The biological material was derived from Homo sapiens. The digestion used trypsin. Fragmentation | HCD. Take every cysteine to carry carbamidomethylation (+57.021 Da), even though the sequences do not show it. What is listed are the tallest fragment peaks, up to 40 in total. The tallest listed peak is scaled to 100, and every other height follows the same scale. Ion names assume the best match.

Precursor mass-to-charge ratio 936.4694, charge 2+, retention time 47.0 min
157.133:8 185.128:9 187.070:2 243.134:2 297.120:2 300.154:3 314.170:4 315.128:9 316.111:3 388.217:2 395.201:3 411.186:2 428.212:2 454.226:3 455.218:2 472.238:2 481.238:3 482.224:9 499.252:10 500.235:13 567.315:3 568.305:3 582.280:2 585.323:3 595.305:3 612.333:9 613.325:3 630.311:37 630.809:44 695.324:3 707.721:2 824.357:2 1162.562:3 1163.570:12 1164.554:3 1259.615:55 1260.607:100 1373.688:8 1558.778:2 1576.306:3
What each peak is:
a2	157.133
b2	185.128
internal EG	187.070
internal LE	243.134
internal EGQ-H2O	297.120
internal LEG	300.154
b3	314.170
internal EGQ	315.128
y3	395.201
internal LEGQ	428.212
b5-H2O	481.238
b5-NH3	482.224
b5	499.252
y9(2+)	582.280
b6-NH3	595.305
b6	612.333
y10(2+)	630.809
y5	695.324
y6	824.357
y9	1163.570
y10	1260.607
y11	1373.688
y13	1558.778
Best candidate: ALEGQLPPLQ[Deamidated]ENWYGR (confidence 0.95)
Mods: deamidation on Q10
Monoisotopic mass: 1870.9214 Da
Bond coverage: 8 of 15
Protein: Factor associated with metabolism and energy (CCDC198, Q9NVL8)
Position in protein: 56-71
Organism: Homo sapiens